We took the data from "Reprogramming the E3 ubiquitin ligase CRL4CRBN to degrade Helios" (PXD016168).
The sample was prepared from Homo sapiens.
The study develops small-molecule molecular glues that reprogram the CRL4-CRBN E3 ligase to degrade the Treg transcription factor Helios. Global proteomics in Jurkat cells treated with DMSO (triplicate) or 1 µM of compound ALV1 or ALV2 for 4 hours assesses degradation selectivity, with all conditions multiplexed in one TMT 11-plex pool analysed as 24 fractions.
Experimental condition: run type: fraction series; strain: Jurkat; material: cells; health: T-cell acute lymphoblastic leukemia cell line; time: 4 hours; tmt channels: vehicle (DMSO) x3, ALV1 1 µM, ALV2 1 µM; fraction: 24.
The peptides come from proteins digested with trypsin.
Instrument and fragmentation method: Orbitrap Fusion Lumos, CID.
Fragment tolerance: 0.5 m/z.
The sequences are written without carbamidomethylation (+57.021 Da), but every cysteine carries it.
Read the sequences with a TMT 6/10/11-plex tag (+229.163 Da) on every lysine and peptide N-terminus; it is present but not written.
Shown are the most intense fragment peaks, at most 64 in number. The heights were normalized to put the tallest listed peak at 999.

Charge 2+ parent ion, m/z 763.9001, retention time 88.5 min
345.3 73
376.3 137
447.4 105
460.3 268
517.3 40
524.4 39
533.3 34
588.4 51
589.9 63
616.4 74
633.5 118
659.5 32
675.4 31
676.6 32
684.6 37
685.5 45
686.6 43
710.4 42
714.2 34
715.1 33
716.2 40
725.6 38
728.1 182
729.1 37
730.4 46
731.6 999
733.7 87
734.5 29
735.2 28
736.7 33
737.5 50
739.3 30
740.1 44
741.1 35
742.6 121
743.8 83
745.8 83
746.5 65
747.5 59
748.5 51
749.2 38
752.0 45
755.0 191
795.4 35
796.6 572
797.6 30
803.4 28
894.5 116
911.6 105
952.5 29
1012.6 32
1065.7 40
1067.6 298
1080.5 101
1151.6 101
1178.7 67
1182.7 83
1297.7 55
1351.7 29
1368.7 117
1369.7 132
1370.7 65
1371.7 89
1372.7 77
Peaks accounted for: 376.3 (y1), 447.4 (y2), 633.5 (y3), 796.6 (y4), 911.6 (y5), 1067.6 (y7), 1182.7 (y8), 345.3 (b1), 460.3 (b2), 517.3 (b3), 731.6 (b5), 894.5 (b6), 1080.5 (b7), 1151.6 (b8), 588.4 (a4), 755.0 (precursor-H2O(2+)), 797.6 (y4 13C)
Matches: {"DDGVDYWAK": "99%"}
PTMs: only the fixed ones
Formula: C64[13C]8H105N13[15N]2O21
Calculated mass: 1525.7819 Da
Measured neutral mass: 1525.786 Da
Stretches of unproven order: none